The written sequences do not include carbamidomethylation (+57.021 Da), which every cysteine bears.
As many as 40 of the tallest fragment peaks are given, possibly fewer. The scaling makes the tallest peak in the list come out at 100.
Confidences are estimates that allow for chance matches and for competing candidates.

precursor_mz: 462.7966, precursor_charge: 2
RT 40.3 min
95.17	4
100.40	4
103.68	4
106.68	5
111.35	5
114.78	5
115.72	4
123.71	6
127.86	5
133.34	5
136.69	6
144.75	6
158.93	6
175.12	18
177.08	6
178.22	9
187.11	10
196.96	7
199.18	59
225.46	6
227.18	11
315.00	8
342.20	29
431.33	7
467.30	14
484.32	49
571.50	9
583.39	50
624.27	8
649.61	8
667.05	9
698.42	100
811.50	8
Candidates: {"LLDVPVIR": "99%"}
Calculated monoisotopic mass: 923.5804 Da
Precursor mass error: -1.9 ppm
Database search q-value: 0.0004
Source protein: ribonucleoside-diphosphate reductase (Fjoh_4066, A5FCJ5)
Ion assignments: 175.12 -> y(1), 199.18 -> a(2), 227.18 -> b(2), 342.20 -> b(3), 467.30 -> y(4)-NH3, 484.32 -> y(4), 583.39 -> y(5), 698.42 -> y(6), 811.50 -> y(7)

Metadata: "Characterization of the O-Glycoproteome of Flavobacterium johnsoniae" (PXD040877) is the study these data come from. The analysed material came from Flavobacterium johnsoniae UW101. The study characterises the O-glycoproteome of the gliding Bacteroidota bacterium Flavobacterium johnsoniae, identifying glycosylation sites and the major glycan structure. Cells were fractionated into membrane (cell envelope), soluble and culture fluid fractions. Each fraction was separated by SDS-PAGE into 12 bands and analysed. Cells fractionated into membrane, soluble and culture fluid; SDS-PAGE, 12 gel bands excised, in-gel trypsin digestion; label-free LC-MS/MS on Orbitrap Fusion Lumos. The peptides result from digestion with trypsin. The peptides were measured on Orbitrap Fusion Lumos.